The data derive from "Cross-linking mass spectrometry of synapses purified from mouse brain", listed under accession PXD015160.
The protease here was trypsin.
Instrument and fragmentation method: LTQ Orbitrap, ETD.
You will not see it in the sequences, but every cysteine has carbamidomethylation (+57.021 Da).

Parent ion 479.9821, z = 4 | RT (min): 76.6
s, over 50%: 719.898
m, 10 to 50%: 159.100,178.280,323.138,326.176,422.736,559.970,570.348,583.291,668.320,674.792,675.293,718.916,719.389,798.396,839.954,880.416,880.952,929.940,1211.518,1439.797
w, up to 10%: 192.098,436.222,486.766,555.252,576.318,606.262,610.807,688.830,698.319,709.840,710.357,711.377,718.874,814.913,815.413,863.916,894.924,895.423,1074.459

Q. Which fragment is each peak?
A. {"159.100": "z1 +R", "570.348": "z5", "422.736": "z7++ +HH", "486.766": "z8++ +Q", "610.807": "z10++ +TM(ox)", "668.320": "z11++ +D", "798.396": "z13++ +LF", "863.916": "z14++ +M", "192.098": "c2 +SS", "323.138": "c3 +M", "436.222": "c4 +L", "583.291": "c5 +F", "698.319": "c6 +D", "1074.459": "c9 +TM(ox)Q", "1211.518": "c10 +H", "606.262": "c10++", "674.792": "c11++ +H", "880.416": "c15++", "675.293": "c11++ iso1"}

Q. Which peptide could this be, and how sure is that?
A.
1) SSMLFDTM(ox)QHHLALNR (confident, 99%)

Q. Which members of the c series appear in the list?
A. c2, c3, c4, c5, c6, c9, c10, c11 and c15.

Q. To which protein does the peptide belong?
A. Microtubule-associated protein 1B (Map1b, P14873), residues 1830 to 1845.

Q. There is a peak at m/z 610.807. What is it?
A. At m/z 610.807 the ion is z10++, which denotes the last 10 residues (TMQHHLALNR), charge 2+.

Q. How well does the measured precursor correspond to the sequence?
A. Expected m/z 479.9831; deviation -2.1 ppm.